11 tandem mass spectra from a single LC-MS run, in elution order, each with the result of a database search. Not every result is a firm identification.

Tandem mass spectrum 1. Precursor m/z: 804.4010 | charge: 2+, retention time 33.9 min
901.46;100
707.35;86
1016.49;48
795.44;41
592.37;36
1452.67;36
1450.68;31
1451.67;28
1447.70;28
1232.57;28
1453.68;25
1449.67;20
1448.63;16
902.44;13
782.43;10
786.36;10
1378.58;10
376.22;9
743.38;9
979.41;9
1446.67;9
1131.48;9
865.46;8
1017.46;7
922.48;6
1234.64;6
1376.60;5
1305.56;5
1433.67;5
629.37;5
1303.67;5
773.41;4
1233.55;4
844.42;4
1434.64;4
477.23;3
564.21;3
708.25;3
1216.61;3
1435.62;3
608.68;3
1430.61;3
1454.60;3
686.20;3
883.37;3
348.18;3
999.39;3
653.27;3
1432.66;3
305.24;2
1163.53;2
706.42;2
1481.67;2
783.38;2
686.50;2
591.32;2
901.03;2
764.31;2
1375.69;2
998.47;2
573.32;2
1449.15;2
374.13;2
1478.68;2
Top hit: [+304.2071]-ATDDGTGGPSAAAGR (prob. 0.99)
Elemental formula: C58[13C]7H107N19[15N]2O26 | Precursor error: +0.2 ppm | Explained intensity: 63% | Measured neutral mass: 1606.787 Da | Residues the ladder does not order: P9-S10
Interpreted peaks: 901.46 (y11+), 707.35 (b4+), 1016.49 (y12+), 795.44 (p-H2O++), 592.37 (b3+), 1232.57 (y14+), 902.44 (y11+ iso1), 376.22 (b1+), 743.38 (y9+), 979.41 (b8+), 1131.48 (y13+), 865.46 (b6+), 1017.46 (y12+ iso1), 922.48 (b7+), 1234.64 (b11+), 1376.60 (b13+), 1305.56 (b12+), 1433.67 (b14+), 629.37 (y7+), 1233.55 (y14+ iso1), 844.42 (y10+), 1434.64 (b14+ iso1), 477.23 (b2+), 708.25 (b4+ iso1), 1216.61 (b11-H2O+), 883.37 (y11-H2O+), 348.18 (a1+), 999.39 (y12-NH3+), 1163.53 (b10+), 686.50 (y8+), 764.31 (b5+), 998.47 (y12-H2O+), 374.13 (y4+)

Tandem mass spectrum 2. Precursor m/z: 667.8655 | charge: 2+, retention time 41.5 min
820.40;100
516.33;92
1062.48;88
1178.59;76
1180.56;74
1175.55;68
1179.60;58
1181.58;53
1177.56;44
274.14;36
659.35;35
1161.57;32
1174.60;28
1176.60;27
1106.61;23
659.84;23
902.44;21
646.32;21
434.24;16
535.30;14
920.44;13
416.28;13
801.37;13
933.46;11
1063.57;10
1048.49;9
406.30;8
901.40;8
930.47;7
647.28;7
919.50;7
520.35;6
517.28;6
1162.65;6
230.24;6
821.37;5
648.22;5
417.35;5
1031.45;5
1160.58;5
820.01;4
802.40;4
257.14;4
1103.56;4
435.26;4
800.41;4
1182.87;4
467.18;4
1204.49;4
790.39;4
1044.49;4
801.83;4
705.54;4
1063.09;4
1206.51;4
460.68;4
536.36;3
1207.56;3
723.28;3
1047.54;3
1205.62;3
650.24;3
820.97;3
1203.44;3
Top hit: [+304.2071]-ETPSAEQIR (prob. 0.90)
Elemental formula: C50[13C]7H96N14[15N]2O20 | Precursor error: +0.2 ppm | Explained intensity: 12% | Measured neutral mass: 1333.716 Da | Residues the ladder does not order: P3-A5
Interpreted peaks: 659.35 (p-H2O++), 659.84 (p-NH3++), 434.24 (b1+), 535.30 (b2+), 416.28 (y3+), 406.30 (a1+), 919.50 (b6+), 417.35 (y3+ iso1), 1160.58 (b8+), 435.26 (b1+ iso1), 800.41 (y7+), 790.39 (b5+), 536.36 (b2+ iso1), 1047.54 (b7+)

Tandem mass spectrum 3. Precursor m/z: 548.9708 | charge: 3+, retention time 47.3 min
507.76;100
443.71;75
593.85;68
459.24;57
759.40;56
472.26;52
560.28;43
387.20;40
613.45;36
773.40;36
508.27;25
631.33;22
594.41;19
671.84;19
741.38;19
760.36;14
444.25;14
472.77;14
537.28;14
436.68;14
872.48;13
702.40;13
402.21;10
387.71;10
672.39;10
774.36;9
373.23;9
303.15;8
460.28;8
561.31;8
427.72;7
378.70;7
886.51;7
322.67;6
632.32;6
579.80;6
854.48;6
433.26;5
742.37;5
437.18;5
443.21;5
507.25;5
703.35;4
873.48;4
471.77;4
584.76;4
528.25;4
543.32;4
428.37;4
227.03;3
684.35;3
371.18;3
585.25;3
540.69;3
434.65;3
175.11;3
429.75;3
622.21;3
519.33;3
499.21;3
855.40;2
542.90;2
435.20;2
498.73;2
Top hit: [+304.2071]-QNPEIGAATGVQR (prob. 0.99)
Elemental formula: C63[13C]7H118N20[15N]2O23 | Precursor error: -0.6 ppm | Explained intensity: 78% | Measured neutral mass: 1643.891 Da | Residues the ladder does not order: N2-E4
Interpreted peaks: 507.76 (b7++), 443.71 (b5++), 593.85 (b9++), 459.24 (y4+), 759.40 (y8+), 472.26 (b6++), 560.28 (y5+), 387.20 (b4++), 613.45 (b10-H2O++), 773.40 (b4+), 631.33 (y6+), 671.84 (b11++), 741.38 (y8-H2O+), 760.36 (y8+ iso1), 436.68 (y9++), 872.48 (y9+), 702.40 (y7+), 402.21 (y3+), 774.36 (b4+ iso1), 303.15 (y2+), 460.28 (y4+ iso1), 561.31 (y5+ iso1), 886.51 (b5+), 632.32 (y6+ iso1), 854.48 (y9-H2O+), 433.26 (b1+), 703.35 (y7+ iso1), 873.48 (y9+ iso1), 684.35 (y7-H2O+), 175.11 (y1+), 519.33 (a2+), 855.40 (y9-H2O+ iso1)

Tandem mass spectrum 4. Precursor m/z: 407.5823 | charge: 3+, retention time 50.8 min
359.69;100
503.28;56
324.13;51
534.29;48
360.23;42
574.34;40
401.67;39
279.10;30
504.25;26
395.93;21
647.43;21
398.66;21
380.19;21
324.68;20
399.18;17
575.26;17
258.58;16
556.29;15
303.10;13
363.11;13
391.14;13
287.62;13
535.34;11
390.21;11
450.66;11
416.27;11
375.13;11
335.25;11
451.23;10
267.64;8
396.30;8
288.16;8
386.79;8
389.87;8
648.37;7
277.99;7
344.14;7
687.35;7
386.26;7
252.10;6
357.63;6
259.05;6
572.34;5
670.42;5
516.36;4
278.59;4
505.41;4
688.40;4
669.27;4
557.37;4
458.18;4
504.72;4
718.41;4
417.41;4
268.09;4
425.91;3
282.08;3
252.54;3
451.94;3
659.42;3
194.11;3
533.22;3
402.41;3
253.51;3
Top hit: [+304.2071]-TQIASLQR (prob. 0.98)
Elemental formula: C46[13C]7H94N14[15N]2O16 | Precursor error: +3.4 ppm | Explained intensity: 49% | Measured neutral mass: 1219.725 Da | Residues the ladder does not order: T1-Q2, Q7-R8
Interpreted peaks: 359.69 (b4++), 503.28 (y4+), 534.29 (b2+), 574.34 (y5+), 401.67 (p-H2O+++), 647.43 (b3+), 399.18 (y3-NH3+ or y7-H2O++), 575.26 (y5+ iso1), 556.29 (y5-H2O+), 303.10 (y2+), 287.62 (y5++), 535.34 (b2+ iso1), 416.27 (y3+), 335.25 (y6-H2O++), 648.37 (b3+ iso1), 687.35 (y6+), 252.10 (y4++), 688.40 (y6+ iso1), 557.37 (y5-H2O+ iso1), 718.41 (b4+), 417.41 (y3+ iso1)

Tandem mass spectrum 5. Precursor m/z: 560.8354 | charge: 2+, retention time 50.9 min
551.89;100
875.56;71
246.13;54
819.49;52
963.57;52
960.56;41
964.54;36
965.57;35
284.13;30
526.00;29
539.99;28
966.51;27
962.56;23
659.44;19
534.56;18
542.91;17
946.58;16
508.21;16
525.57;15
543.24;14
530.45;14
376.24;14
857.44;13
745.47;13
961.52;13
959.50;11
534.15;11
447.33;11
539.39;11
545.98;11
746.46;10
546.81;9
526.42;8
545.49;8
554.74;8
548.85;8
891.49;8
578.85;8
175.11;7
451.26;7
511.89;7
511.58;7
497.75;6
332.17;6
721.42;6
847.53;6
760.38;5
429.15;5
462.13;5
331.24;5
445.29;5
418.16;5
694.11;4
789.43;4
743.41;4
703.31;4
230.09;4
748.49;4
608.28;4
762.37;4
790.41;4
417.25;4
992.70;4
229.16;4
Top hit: [+304.2071]-AALVSEAR (prob. 0.99)
Elemental formula: C42[13C]7H86N12[15N]2O15 | Precursor error: -0.9 ppm | Explained intensity: 33% | Measured neutral mass: 1119.656 Da | Residues the ladder does not order: L3-V4, S5-E6
Interpreted peaks: 551.89 (p-H2O++), 875.56 (b6+), 246.13 (y2+), 659.44 (b4+), 946.58 (b7+), 376.24 (b1+), 857.44 (b6-H2O+), 745.47 (y7+), 447.33 (b2+), 175.11 (y1+), 847.53 (a6+), 445.29 (y4-NH3+), 229.16 (y2-NH3+)

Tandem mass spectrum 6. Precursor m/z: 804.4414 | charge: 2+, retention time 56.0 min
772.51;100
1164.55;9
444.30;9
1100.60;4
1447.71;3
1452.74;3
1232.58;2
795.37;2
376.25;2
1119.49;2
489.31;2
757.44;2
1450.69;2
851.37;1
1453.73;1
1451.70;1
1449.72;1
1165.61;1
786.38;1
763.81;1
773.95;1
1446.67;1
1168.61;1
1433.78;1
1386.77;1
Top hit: [+304.2071]-AISM[+15.9949]QPTDGLVR (prob. 0.90)
Elemental formula: C62[13C]7H119N17[15N]2O22S | Precursor error: +0.6 ppm | Explained intensity: 20% | Measured neutral mass: 1606.868 Da | Residues the ladder does not order: S3-D8, G9-V11
Interpreted peaks: 1164.55 (b8+), 444.30 (y4+), 1232.58 (y11+), 795.37 (p-H2O++), 376.25 (b1+), 1119.49 (y10+), 489.31 (b2+), 1165.61 (b8+ iso1), 1433.78 (b11+)

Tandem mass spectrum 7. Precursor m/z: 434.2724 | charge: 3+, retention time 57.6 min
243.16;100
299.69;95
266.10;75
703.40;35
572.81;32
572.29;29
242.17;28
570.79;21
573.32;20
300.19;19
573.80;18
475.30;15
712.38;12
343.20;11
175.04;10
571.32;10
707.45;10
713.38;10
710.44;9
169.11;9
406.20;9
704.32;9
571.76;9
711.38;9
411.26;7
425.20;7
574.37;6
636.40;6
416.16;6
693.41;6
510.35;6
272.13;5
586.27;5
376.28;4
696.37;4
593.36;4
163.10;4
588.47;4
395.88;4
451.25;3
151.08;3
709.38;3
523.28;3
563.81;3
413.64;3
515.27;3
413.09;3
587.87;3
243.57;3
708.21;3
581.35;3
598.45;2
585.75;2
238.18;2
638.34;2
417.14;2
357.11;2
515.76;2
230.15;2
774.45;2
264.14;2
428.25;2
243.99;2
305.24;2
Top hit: [+304.2071]-AVLDAVRPR (prob. 0.99)
Elemental formula: C51[13C]7H102N16[15N]2O15 | Precursor error: +0.5 ppm | Explained intensity: 27% | Measured neutral mass: 1299.795 Da | Residues the ladder does not order: none
Interpreted peaks: 299.69 (y5++), 703.40 (b4+), 475.30 (b2+), 343.20 (b4-H2O++), 175.04 (y1+), 704.32 (b4+ iso1), 272.13 (y2+), 376.28 (b1+), 588.47 (b3+), 563.81 (b8++), 515.27 (b7++), 598.45 (y5+), 774.45 (b5+), 264.14 (y4++), 428.25 (y3+)

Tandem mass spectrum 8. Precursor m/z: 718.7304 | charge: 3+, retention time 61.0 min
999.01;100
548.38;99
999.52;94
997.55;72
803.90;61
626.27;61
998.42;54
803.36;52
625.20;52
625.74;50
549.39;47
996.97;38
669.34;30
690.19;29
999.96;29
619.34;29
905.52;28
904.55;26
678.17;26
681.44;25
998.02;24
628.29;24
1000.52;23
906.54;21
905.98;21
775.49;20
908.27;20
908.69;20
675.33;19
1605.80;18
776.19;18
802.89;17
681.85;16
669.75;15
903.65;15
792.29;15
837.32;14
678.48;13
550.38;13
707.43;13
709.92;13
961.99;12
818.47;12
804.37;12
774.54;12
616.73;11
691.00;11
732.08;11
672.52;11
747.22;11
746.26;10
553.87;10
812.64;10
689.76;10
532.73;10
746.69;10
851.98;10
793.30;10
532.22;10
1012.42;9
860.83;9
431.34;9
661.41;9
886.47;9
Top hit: [+304.2071]-DEVTLDLTAAGTDPK[+304.2071] (prob. 0.60) or none of these (prob. 0.40)
Measured neutral mass: 2153.169 Da
Interpreted peaks: 548.38 (y2+), 803.36 (y13++), 549.39 (y2+ iso1), 1605.80 (y13+), 532.73 (y8++), 746.69 (b12++)

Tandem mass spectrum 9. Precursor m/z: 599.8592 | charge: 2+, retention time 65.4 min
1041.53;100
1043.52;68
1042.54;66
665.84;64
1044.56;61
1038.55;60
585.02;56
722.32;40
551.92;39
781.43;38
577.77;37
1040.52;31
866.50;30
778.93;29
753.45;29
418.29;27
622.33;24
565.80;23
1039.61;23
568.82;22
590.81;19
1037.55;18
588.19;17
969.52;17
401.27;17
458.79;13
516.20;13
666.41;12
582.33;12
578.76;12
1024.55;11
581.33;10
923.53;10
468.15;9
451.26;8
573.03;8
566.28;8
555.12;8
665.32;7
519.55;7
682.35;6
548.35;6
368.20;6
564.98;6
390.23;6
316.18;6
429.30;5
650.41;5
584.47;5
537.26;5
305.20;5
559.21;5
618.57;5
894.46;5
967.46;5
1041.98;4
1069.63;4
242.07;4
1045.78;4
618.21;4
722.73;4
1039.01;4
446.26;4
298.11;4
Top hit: [+304.2071]-LYTALGTR (prob. 0.90)
Elemental formula: C48[13C]7H92N12[15N]2O15 | Precursor error: -0.3 ppm | Explained intensity: 17% | Measured neutral mass: 1197.704 Da | Residues the ladder does not order: none
Interpreted peaks: 781.43 (y7+), 866.50 (b5+), 753.45 (b4+), 418.29 (b1+), 590.81 (p-H2O++), 1024.55 (b7+), 581.33 (b2+), 923.53 (b6+), 682.35 (b3+), 390.23 (a1+), 316.18 (y3-NH3+), 429.30 (y4-NH3+), 618.21 (y6+), 446.26 (y4+)

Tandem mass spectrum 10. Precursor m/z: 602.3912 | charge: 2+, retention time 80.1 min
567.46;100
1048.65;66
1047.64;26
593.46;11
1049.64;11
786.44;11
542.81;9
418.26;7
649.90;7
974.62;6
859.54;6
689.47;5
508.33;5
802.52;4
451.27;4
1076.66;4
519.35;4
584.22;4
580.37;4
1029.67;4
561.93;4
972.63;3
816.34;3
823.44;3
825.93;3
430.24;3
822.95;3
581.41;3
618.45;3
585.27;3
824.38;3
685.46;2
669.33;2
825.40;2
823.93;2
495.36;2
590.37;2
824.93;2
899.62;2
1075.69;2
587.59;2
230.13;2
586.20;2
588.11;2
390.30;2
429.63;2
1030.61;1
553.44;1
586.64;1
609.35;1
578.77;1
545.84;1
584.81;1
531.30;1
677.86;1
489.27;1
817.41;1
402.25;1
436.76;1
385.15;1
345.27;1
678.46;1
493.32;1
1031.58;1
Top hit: [+304.2071]-LTVALGLGR (prob. 0.90)
Elemental formula: C48[13C]7H99N13[15N]2O14 | Precursor error: +0.6 ppm | Explained intensity: 16% | Measured neutral mass: 1202.768 Da | Residues the ladder does not order: none
Interpreted peaks: 593.46 (p-H2O++), 786.44 (y8+), 418.26 (b1+), 859.54 (b6+), 689.47 (b4+), 802.52 (b5+), 519.35 (b2+), 1029.67 (b8+), 972.63 (b7+), 618.45 (b3+), 685.46 (y7+), 1030.61 (b8+ iso1)

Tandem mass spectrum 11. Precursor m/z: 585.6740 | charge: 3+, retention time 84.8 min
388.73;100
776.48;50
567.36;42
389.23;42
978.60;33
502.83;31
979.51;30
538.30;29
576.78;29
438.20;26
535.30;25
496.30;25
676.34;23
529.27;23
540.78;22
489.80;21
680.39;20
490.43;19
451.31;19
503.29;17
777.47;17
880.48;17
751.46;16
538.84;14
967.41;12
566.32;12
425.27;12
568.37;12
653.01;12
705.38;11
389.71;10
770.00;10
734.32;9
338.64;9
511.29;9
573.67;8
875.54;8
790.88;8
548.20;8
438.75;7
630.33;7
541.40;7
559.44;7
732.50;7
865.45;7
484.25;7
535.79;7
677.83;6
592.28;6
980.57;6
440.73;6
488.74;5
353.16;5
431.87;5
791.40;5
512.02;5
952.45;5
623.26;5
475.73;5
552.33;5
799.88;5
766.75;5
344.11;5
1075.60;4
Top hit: [+304.2071]-GETLAVEALAAHLR (prob. 0.99)
Elemental formula: C71[13C]7H132N20[15N]2O23 | Precursor error: -0.5 ppm | Explained intensity: 48% | Measured neutral mass: 1754.000 Da | Residues the ladder does not order: G1-T3
Interpreted peaks: 388.73 (y11+++ or b5++), 776.48 (b5+), 567.36 (y5+), 502.83 (b7++), 538.30 (b8++), 496.30 (y4+), 529.27 (b8-H2O++), 680.39 (y6+), 490.43 (y9++), 777.47 (b5+ iso1), 880.48 (y8+), 751.46 (y7+), 425.27 (y3+), 568.37 (y5+ iso1), 705.38 (b4+), 734.32 (b12++), 875.54 (b6+), 790.88 (b13++), 630.33 (b10++), 592.28 (b3+), 440.73 (y8++), 1075.60 (b8+)

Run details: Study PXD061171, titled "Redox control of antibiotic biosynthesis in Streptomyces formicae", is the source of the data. Sample from Streptomyces formicae. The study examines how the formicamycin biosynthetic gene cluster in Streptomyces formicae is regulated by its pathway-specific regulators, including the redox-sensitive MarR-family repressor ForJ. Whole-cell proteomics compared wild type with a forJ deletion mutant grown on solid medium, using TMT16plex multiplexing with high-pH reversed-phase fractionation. Conditions of this sample: material: whole-cell biomass; medium: SFM agar; time: 5 days growth. Peptides were generated by digestion with trypsin. MS2 spectra: CID, acquired on Orbitrap Eclipse. Fragment tolerance: 0.5 m/z.